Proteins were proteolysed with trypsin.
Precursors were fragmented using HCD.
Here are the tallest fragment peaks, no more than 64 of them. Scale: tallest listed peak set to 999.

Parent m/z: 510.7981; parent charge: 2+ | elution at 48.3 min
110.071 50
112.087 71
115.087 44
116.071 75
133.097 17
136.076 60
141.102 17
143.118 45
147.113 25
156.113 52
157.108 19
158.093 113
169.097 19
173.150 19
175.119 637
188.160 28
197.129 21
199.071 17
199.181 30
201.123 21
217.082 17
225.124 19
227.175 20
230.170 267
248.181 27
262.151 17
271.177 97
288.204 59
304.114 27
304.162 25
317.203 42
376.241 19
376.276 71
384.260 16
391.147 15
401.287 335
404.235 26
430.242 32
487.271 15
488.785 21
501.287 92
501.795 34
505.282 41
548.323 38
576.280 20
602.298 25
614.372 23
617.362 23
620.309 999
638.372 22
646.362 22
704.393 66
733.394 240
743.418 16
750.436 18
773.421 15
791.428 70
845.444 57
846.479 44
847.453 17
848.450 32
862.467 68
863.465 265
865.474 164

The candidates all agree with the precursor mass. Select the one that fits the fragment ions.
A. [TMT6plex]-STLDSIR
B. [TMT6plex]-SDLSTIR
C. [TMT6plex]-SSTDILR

C - [TMT6plex]-SSTDILR. Series b and y, matched ions: 7 for A, 6 for B and 11 for C.

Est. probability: 0.99
Annotated peaks:
- imm(R-NH3), 112.087
- y1-H2O, 157.108
- y1-NH3, 158.093
- y1, 175.119
- internal TD-H2O, 199.071
- internal IL-CO, 199.181
- internal TD, 217.082
- internal IL, 227.175
- intact tag, 230.170
- y2-NH3, 271.177
- y2, 288.204
- internal STD, 304.114
- b1, 317.203
- a2, 376.241
- y3-NH3, 384.260
- y3, 401.287
- b2, 404.235
- b3-H2O, 487.271
- precursor-H2O++, 501.795
- b3, 505.282
- b4-H2O, 602.298
- y5, 617.362
- b4, 620.309
- y6, 704.393
- b5, 733.394
- b6, 846.479